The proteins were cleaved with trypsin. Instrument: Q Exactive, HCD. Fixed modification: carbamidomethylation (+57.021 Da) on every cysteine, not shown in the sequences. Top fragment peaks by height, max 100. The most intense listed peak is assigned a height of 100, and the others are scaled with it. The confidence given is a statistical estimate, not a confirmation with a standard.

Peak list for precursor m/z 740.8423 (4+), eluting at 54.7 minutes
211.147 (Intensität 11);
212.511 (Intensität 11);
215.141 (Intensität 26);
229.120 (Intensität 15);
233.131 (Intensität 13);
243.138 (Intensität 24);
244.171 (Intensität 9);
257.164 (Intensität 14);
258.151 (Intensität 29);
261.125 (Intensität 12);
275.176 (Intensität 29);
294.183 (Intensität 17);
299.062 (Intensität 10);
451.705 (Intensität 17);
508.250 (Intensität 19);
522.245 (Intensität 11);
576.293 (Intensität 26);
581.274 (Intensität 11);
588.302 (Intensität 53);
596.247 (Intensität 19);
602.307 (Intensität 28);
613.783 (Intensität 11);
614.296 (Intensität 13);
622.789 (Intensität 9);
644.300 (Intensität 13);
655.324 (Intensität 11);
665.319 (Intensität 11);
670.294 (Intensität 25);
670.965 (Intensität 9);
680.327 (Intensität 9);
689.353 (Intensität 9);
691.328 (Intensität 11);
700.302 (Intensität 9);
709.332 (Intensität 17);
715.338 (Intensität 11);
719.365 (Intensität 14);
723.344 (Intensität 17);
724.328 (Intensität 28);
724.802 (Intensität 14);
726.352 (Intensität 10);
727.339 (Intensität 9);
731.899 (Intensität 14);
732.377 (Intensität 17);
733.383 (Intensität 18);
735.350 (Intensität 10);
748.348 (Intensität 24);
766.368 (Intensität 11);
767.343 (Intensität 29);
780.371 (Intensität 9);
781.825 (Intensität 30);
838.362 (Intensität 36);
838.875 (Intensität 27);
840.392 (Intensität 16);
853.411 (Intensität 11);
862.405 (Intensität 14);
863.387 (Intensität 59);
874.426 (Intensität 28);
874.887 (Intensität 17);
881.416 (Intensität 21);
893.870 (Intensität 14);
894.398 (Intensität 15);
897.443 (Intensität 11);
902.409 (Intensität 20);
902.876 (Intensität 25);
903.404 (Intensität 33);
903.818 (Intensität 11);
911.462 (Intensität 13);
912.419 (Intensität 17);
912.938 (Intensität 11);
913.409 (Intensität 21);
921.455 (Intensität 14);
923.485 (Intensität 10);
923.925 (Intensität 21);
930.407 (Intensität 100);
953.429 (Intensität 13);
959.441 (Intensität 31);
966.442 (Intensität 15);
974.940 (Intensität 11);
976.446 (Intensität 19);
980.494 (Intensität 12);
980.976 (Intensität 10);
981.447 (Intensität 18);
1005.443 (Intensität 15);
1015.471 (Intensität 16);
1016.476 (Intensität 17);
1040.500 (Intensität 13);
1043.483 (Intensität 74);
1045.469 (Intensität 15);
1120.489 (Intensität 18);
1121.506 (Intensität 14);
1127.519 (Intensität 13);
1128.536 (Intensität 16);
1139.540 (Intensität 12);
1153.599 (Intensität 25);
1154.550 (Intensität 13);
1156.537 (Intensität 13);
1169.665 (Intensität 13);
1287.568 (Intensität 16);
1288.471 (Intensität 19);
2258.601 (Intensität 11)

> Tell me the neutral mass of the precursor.
It is 2959.340 Da, since (m/z − 1.00728) × 4 gives that value.

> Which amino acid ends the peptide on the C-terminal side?
K = lysine.

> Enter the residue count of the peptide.
Its length is 25 residues.

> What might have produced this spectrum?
{"TDLHNEGYILELDCCSSLDHPTDQK": "99%"}

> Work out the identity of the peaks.
257.164 y2-18, 258.151 y2-17, 275.176 y2, 522.245 b9(2+), 581.274 b5, 588.302 y5, 644.300 y11(2+), 691.328 b12-17(2+), 748.348 b13-18(2+), 767.343 b7, 781.825 y13(2+), 838.362 y14(2+), 840.392 y7, 893.870 y15-18(2+), 902.409 a8, 902.876 y15(2+), 930.407 b8, 959.441 y16(2+), 1040.500 y9, 1043.483 b9, 1127.519 y10, 1139.540 b10-17, 1287.568 y11